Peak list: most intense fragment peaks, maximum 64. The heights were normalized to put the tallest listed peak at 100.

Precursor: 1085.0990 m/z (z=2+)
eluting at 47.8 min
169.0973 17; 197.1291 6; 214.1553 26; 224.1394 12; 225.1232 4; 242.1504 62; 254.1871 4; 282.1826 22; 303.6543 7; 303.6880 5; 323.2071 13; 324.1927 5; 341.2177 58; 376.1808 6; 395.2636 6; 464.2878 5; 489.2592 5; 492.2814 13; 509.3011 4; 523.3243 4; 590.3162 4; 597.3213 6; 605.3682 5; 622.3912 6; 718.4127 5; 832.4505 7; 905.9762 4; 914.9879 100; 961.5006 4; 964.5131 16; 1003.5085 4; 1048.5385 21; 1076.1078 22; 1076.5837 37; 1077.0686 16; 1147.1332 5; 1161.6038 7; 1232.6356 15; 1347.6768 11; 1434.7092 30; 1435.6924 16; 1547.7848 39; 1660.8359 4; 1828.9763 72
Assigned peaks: {"y3+ +NDK": 376.1808, "y4+ +L": 489.2592, "y5+ +T": 590.3162, "y6+ +K": 718.4127, "y7+ +N": 832.4505, "y8+ +E": 961.5006, "y9+ +S": 1048.5385, "y10+ +L": 1161.6038, "y11+ +A": 1232.6356, "y12+ +D": 1347.6768, "y13+ +S": 1434.7092, "y14+ +L": 1547.7848, "y17+ +PAI": 1828.9763, "y17++": 914.9879, "y18++ +V": 964.5131, "b2+ +QL": 242.1504, "b3+ +V": 341.2177, "b5+ +PA": 509.3011, "b6+ +I": 622.3912, "y17-H2O++": 905.9762, "b2-H2O+": 224.1394, "b2-NH3+": 225.1232, "b3-H2O+": 323.2071, "b3-NH3+": 324.1927, "b5-NH3+": 492.2814, "b6-NH3+": 605.3682, "b19-NH3++": 1003.5085, "a2+": 214.1553, "parent-H2O++": 1076.1078, "parent-NH3++": 1076.5837, "int. PA": 169.0973, "int. VP": 197.1291, "int. PAI": 282.1826, "int. PAIL": 395.2636, "int. PAILSD": 597.3213}
Leading candidate: QLVPAILSDALSENKTLNDK
Match confidence: 0.99
Next best: none in contention
Calculated monoisotopic mass: 2168.1689 Da
Precursor error: +6.7 ppm
Measured neutral mass: 2168.183 Da

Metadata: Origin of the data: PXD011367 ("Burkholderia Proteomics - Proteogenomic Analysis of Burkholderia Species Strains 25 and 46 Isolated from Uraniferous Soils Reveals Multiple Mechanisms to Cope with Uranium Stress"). In terms of species, the sample is from Burkholderia sp. H5.7(2011). Sample conditions: strain: SRS-46; genome: SAMN08567954; material: cells; treatment: uranyl nitrate; dose: 1000 µM uranium; time: 1 day; medium: 4 M medium with 0.04% yeast extract. The proteins underwent trypsin digestion. Recorded on Q Exactive.